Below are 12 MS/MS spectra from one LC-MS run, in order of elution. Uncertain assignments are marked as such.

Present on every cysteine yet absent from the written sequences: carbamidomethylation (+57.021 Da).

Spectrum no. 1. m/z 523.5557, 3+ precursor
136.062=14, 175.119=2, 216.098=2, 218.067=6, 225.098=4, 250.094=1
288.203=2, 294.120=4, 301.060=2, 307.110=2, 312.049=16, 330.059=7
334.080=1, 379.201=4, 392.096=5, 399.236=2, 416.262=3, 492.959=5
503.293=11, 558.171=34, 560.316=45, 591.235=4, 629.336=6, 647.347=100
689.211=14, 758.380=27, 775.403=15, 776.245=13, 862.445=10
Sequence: SHS(ph)PSMSQSGSQLR, near certain, 98%
PTMs: phosphorylation on S3 | Bond coverage: 10 of 13 | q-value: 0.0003 | Measured neutral mass: 1567.645 Da | Stretches of unproven order: S1-H2, P4-M6
Assignments:
136.062=14 ?, 175.119=2 y1, 216.098=2 int SQ, 218.067=6 ?, 225.098=4 b2, 250.094=1 ?
288.203=2 y2, 294.120=4 b3-H3PO4, 301.060=2 ?, 307.110=2 ?, 312.049=16 ?, 330.059=7 ?
334.080=1 ?, 379.201=4 y7-H2O²⁺, 392.096=5 b3, 399.236=2 y3-NH3, 416.262=3 y3, 492.959=5 ?
503.293=11 y4, 558.171=34 b5-H2O, 560.316=45 y5, 591.235=4 ?, 629.336=6 y6-H2O, 647.347=100 y6
689.211=14 b6-H2O, 758.380=27 y7-NH3, 775.403=15 y7, 776.245=13 b7-H2O, 862.445=10 y8

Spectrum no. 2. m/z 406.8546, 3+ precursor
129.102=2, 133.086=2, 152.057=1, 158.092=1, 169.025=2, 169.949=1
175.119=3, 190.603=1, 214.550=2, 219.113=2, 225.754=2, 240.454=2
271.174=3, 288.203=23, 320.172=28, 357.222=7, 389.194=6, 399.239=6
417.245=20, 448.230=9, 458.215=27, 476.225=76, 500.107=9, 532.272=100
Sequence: RYS(ph)SLDELR, likely, 75%; alternatively RYSS(ph)LDELR, long shot, 25%
Too few site-determining ions to place the modification firmly.
Measured neutral mass: 1217.542 Da
Assignments, assuming the first:
129.102=2 ?, 133.086=2 ?, 152.057=1 ?, 158.092=1 y1-NH3, 169.025=2 ?, 169.949=1 ?
175.119=3 y1, 190.603=1 ?, 214.550=2 ?, 219.113=2 ?, 225.754=2 ?, 240.454=2 ?
271.174=3 y2-NH3, 288.203=23 y2, 320.172=28 b2, 357.222=7 ?, 389.194=6 b3-H3PO4, 399.239=6 y3-H2O
417.245=20 y3, 448.230=9 ?, 458.215=27 ?, 476.225=76 b4-H3PO4, 500.107=9 ?, 532.272=100 y4

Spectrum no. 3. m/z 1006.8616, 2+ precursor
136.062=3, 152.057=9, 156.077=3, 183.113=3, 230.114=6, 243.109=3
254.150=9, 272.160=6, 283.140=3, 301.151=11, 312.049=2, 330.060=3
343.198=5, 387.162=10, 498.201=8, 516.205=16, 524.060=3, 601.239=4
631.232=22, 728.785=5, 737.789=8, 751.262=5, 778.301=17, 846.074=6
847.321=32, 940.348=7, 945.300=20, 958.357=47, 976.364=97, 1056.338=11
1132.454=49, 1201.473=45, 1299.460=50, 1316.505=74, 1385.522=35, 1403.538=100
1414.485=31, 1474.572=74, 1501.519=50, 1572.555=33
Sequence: ISAAASDS(ph)GVES(ph)FDEGSSH, very likely, 90%; alternatively ISAAAS(ph)DSGVES(ph)FDEGSSH, long shot, 10%
Too few site-determining ions to place the modification firmly.
PTMs: phosphorylation on S8 and phosphorylation on S12 | Bond coverage: 9 of 18 | Measured neutral mass: 2011.709 Da | Stretches of unproven order: I1-A3, A5-E11, G16-S17
Assignments, assuming the first:
136.062=3 ?, 152.057=9 ?, 156.077=3 y1, 183.113=3 b2-H2O, 230.114=6 int SAA, 243.109=3 y2
254.150=9 b3-H2O, 272.160=6 b3, 283.140=3 ?, 301.151=11 int SAAA, 312.049=2 ?, 330.060=3 ?
343.198=5 b4, 387.162=10 y4, 498.201=8 ?, 516.205=16 y5, 524.060=3 ?, 601.239=4 ?
631.232=22 y6, 728.785=5 ?, 737.789=8 ?, 751.262=5 y14-H3PO4²⁺, 778.301=17 y7, 846.074=6 ?
847.321=32 y8-H3PO4, 940.348=7 ?, 945.300=20 y8, 958.357=47 ?, 976.364=97 y9-H3PO4, 1056.338=11 y9-H2O
1132.454=49 y11-H3PO4, 1201.473=45 ?, 1299.460=50 y12-H3PO4, 1316.505=74 ?, 1385.522=35 ?, 1403.538=100 ?
1414.485=31 y13-H3PO4, 1474.572=74 ?, 1501.519=50 y14-H3PO4, 1572.555=33 y15-H3PO4

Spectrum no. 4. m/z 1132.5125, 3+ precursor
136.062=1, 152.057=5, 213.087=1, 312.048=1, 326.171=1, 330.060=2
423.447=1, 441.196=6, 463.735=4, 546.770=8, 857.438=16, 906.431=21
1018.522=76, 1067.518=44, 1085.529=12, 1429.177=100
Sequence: DPLDPSECGYQPPGAPPGLGSIPS(ph)PSCGPRPR, toss-up, 55%
Measured neutral mass: 3394.516 Da
Assignments:
136.062=1 ?, 152.057=5 ?, 213.087=1 b2, 312.048=1 ?, 326.171=1 b3, 330.060=2 ?
423.447=1 ?, 441.196=6 b4, 463.735=4 y8²⁺, 546.770=8 y10-H3PO4²⁺, 857.438=16 ?, 906.431=21 y17²⁺
1018.522=76 y21-H3PO4²⁺, 1067.518=44 y21²⁺, 1085.529=12 ?, 1429.177=100 y28-H3PO4²⁺

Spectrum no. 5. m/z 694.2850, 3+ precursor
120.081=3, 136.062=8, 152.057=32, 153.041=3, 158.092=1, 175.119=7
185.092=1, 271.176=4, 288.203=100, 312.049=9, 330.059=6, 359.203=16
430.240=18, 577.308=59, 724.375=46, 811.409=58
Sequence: TT(ph)PAPS(ph)PGSANESFFAPSR, toss-up, 45%; alternatively TTPAPS(ph)PGS(ph)ANESFFAPSR, long shot, 20%; alternatively TT(ph)PAPSPGS(ph)ANESFFAPSR, long shot, 10%; alternatively T(ph)TPAPS(ph)PGSANESFFAPSR, long shot, 10%
Too few site-determining ions to place the modification firmly.
Measured neutral mass: 2079.833 Da
Assignments, assuming the first:
120.081=3 immonium F, 136.062=8 ?, 152.057=32 ?, 153.041=3 ?, 158.092=1 y1-NH3, 175.119=7 y1
185.092=1 b2-H3PO4, 271.176=4 ?, 288.203=100 ?, 312.049=9 ?, 330.059=6 ?, 359.203=16 y3
430.240=18 y4, 577.308=59 y5, 724.375=46 y6, 811.409=58 y7

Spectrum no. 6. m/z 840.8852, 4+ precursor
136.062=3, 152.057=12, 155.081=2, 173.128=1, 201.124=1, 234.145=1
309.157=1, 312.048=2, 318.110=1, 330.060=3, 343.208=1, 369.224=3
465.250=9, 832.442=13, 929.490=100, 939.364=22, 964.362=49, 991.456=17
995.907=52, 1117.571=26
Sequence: RNS(ph)PM(ox)AQT(ph)PPCHLPNIPGVTSPGALIEDSK, toss-up, 60%
Measured neutral mass: 3359.512 Da
Assignments:
136.062=3 ?, 152.057=12 ?, 155.081=2 int PG, 173.128=1 int VT-CO, 201.124=1 int VT, 234.145=1 y2
309.157=1 ?, 312.048=2 ?, 318.110=1 ?, 330.060=3 ?, 343.208=1 ?, 369.224=3 ?
465.250=9 y9²⁺, 832.442=13 y8, 929.490=100 y9, 939.364=22 b15²⁺, 964.362=49 b8-H3PO4, 991.456=17 ?
995.907=52 b16²⁺, 1117.571=26 y11

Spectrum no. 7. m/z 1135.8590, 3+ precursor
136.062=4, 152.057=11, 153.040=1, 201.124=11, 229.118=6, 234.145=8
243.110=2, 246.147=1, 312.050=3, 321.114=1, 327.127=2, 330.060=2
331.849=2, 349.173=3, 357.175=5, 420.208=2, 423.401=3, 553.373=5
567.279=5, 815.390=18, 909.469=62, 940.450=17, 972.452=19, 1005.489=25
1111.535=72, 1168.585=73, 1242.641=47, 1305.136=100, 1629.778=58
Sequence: DIQNTQCLLNVEHLSAS(ph)CPHVTLQFADSK, likely, 65%; alternatively DIQNTQCLLNVEHLS(ph)ASCPHVTLQFADSK, long shot, 25%
Too few site-determining ions to place the modification firmly.
Measured neutral mass: 3404.555 Da
Assignments, assuming the first:
136.062=4 ?, 152.057=11 ?, 153.040=1 ?, 201.124=11 a2, 229.118=6 b2, 234.145=8 y2
243.110=2 int QN, 246.147=1 ?, 312.050=3 ?, 321.114=1 ?, 327.127=2 ?, 330.060=2 ?
331.849=2 ?, 349.173=3 y3, 357.175=5 b3, 420.208=2 y4, 423.401=3 ?, 553.373=5 ?
567.279=5 y5, 815.390=18 y15-H3PO4²⁺, 909.469=62 y8, 940.450=17 y17-H3PO4²⁺, 972.452=19 ?, 1005.489=25 ?
1111.535=72 y20-H3PO4²⁺, 1168.585=73 ?, 1242.641=47 y11, 1305.136=100 ?, 1629.778=58 y15-H3PO4

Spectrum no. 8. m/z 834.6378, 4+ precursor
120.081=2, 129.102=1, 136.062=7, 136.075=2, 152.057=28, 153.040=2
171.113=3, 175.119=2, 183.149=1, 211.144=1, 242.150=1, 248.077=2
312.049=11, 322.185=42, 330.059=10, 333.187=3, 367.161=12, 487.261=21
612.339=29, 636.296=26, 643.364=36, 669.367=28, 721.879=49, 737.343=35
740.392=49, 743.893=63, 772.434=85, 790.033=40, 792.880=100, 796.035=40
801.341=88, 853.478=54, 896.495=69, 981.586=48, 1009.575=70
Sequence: unidentified
Measured neutral mass: 3334.522 Da

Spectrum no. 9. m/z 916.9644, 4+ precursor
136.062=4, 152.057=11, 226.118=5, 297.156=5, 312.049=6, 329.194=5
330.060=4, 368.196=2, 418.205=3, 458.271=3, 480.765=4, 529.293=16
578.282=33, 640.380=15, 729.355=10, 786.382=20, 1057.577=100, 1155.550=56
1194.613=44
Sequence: SPPAAAAYGPPLTPQPSPLSELPQAAPPPGS(ph)PTLPGR, toss-up, 60%
Measured neutral mass: 3663.828 Da
Assignments:
136.062=4 ?, 152.057=11 ?, 226.118=5 int PQ, 297.156=5 int PQA, 312.049=6 ?, 329.194=5 y3
330.060=4 ?, 368.196=2 int PQAA, 418.205=3 ?, 458.271=3 ?, 480.765=4 y10-H3PO4²⁺, 529.293=16 y11-H3PO4²⁺
578.282=33 y11²⁺, 640.380=15 y6, 729.355=10 b8, 786.382=20 b9, 1057.577=100 y11-H3PO4, 1155.550=56 y11
1194.613=44 b13

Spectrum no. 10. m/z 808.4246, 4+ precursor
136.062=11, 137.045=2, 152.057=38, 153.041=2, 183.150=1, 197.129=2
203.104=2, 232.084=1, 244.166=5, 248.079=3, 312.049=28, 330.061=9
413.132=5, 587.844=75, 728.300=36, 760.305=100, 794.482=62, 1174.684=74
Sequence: SADTPSAPS(ph)PPPTPAPVPVPLPPSVPAPVSVPK, long shot, 20%; alternatively SADT(ph)PSAPSPPPTPAPVPVPLPPSVPAPVSVPK, long shot, 15%; alternatively S(ph)ADTPSAPSPPPTPAPVPVPLPPSVPAPVSVPK, long shot, 10%; alternatively SADTPSAPSPPPT(ph)PAPVPVPLPPSVPAPVSVPK, long shot, 5%
Too few site-determining ions to place the modification firmly.
Measured neutral mass: 3229.669 Da
Assignments, assuming the first:
136.062=11 ?, 137.045=2 ?, 152.057=38 ?, 153.041=2 ?, 183.150=1 ?, 197.129=2 int PV
203.104=2 ?, 232.084=1 ?, 244.166=5 y2, 248.079=3 ?, 312.049=28 ?, 330.061=9 ?
413.132=5 ?, 587.844=75 y12²⁺, 728.300=36 ?, 760.305=100 ?, 794.482=62 y8, 1174.684=74 y12

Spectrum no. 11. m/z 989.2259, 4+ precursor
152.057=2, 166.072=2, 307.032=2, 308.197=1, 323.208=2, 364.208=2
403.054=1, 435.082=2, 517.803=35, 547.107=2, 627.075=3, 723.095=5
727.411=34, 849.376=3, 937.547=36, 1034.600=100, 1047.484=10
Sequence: no confident match
Measured neutral mass: 3952.874 Da

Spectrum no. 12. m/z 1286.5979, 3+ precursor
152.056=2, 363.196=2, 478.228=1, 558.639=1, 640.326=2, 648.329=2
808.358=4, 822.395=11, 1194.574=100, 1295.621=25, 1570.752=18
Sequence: GQYYGGS(ph)LPNVNQIGSSSVDLAFQTPFQSSGLDTSR, long shot, 20%; alternatively GQYYGGSLPNVNQIGSSS(ph)VDLAFQTPFQSSGLDTSR, long shot, 10%; alternatively GQYYGGSLPNVNQIGS(ph)SSVDLAFQTPFQSSGLDTSR, long shot, 10%; alternatively GQYYGGSLPNVNQIGSS(ph)SVDLAFQTPFQSSGLDTSR, long shot, 10%
Too few site-determining ions to place the modification firmly.
Measured neutral mass: 3856.772 Da
Assignments, assuming the first:
152.056=2 ?, 363.196=2 y3, 478.228=1 y4, 558.639=1 ?, 640.326=2 ?, 648.329=2 y6
808.358=4 b8-H3PO4, 822.395=11 y8, 1194.574=100 y11, 1295.621=25 y12, 1570.752=18 y14

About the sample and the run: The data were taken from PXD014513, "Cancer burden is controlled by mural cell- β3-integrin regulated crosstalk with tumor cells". The biological source of the sample is Mus musculus. The study asks how beta3-integrin on mural cells (pericytes) controls paracrine crosstalk with tumor cells. Phosphoproteomes were compared between wild-type and beta3-integrin-null pericytes, and between B16F0 melanoma cells treated for 24 hours with conditioned medium from wild-type or beta3-integrin-null pericytes. Lysis in 8 M urea, dilution to 2 M with HEPES, trypsin digestion, Oasis-HLB desalting, TiO2 phosphopeptide enrichment; LC-MS/MS on Q Exactive Plus. Recorded for this sample: extract: TiO2 phosphopeptide enrichment. Proteins were subjected to digestion with trypsin. Source instrument: Q Exactive Plus.